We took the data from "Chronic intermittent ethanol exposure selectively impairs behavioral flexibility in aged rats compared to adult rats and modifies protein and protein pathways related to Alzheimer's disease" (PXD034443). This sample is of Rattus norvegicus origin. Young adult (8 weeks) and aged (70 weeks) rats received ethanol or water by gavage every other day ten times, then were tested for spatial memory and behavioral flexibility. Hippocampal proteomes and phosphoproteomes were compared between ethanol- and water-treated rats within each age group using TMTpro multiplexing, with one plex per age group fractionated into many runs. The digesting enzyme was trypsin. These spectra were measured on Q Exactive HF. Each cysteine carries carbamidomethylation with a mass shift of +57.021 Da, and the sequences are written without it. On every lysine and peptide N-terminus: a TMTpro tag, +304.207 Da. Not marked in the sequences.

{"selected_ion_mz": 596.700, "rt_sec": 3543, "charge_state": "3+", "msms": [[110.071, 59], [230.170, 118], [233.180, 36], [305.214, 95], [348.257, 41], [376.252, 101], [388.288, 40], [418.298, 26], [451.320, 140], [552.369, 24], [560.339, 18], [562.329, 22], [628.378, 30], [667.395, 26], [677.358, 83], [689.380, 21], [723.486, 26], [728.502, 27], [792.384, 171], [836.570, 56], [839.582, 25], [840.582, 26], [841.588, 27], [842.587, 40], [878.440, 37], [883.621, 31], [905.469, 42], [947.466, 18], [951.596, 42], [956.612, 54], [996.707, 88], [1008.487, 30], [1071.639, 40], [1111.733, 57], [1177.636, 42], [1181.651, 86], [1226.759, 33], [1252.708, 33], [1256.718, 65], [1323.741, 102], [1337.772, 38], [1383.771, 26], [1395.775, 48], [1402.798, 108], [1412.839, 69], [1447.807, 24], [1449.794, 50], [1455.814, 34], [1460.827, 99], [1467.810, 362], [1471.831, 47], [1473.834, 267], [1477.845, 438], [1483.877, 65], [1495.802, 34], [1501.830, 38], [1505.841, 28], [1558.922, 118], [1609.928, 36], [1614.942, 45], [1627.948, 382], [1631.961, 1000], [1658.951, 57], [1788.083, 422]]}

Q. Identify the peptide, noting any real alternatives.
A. AWDDLKK (prob. 99%)

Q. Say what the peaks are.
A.
1788.08: precursor
792.38: b4
451.32: y1
376.25: b1
305.21: intact tag
996.71: y3
677.36: b3
1412.84: y6
1111.73: y4
905.47: b5
348.26: a1
1337.77: b6
1226.76: y5
883.62: y2
562.33: b2

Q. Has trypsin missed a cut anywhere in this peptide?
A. 1 altogether: after K6.

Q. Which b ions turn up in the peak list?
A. b1, b2, b3, b4, b5 and b6.